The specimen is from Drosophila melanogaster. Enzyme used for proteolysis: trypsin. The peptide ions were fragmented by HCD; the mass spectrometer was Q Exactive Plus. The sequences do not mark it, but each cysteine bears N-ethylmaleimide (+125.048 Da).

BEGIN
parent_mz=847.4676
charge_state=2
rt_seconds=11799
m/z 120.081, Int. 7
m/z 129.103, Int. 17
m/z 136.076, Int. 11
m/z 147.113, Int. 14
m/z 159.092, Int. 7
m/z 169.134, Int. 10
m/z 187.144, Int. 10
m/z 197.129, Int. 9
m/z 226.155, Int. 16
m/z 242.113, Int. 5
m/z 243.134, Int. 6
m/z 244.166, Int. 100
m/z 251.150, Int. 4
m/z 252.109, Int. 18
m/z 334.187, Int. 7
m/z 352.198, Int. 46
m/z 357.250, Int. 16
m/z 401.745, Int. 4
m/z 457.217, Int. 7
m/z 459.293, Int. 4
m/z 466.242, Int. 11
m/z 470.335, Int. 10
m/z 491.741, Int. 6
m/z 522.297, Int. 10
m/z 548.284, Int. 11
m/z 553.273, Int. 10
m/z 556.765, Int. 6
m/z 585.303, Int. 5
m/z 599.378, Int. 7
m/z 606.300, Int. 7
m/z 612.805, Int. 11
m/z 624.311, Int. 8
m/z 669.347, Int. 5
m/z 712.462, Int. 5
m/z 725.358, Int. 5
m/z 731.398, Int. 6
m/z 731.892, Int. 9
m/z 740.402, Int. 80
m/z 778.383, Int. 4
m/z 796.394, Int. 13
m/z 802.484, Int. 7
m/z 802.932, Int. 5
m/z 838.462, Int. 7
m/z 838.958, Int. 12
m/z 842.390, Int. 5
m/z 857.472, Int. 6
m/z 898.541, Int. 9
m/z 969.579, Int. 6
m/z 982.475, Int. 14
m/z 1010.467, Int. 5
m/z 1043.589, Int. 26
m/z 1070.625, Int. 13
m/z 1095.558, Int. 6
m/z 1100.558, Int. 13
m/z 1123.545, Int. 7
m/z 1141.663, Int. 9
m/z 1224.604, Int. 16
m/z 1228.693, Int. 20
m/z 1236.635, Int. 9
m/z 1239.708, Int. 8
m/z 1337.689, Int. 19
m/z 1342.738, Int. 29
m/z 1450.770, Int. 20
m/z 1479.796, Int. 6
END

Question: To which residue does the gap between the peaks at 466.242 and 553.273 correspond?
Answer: Gap 87.031: serine (S), residue mass 87.032.

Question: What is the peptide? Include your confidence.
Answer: TLHNSATAWLELLPK (99%)

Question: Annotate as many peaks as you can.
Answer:
mz,ion
147.113,y(1)+
244.166,y(2)+
357.250,y(3)+
470.335,y(4)+
599.378,y(5)+
712.462,y(6)+
898.541,y(7)+
969.579,y(8)+
1070.625,y(9)+
1141.663,y(10)+
1228.693,y(11)+
1342.738,y(12)+
1479.796,y(13)+
740.402,y(13)++
352.198,b(3)+
466.242,b(4)+
553.273,b(5)+
624.311,b(6)+
725.358,b(7)+
796.394,b(8)+
982.475,b(9)+
491.741,b(9)++
1095.558,b(10)+
548.284,b(10)++
1224.604,b(11)+
612.805,b(11)++
1337.689,b(12)+
669.347,b(12)++
1450.770,b(13)+
129.103,y(1)-H2O+
226.155,y(2)-H2O+
731.398,y(13)-H2O++
731.892,y(13)-NH3++
197.129,b(2)-H2O+
334.187,b(3)-H2O+
606.300,b(6)-H2O+
778.383,b(8)-H2O+
187.144,a(2)+
838.462,precursor-H2O++
838.958,precursor-NH3++
243.134,internal LE
251.150,internal LH
252.109,internal HN
159.092,W immonium

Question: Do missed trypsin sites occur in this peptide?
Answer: Zero.

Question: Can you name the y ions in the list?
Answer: y1, y2, y3, y4, y5, y6, y7, y8, y9, y10, y11, y12 and y13.

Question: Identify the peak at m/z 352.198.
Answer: Peak at m/z 352.198, assigned b(3)+: the first 3 residues (TLH), charge 1+.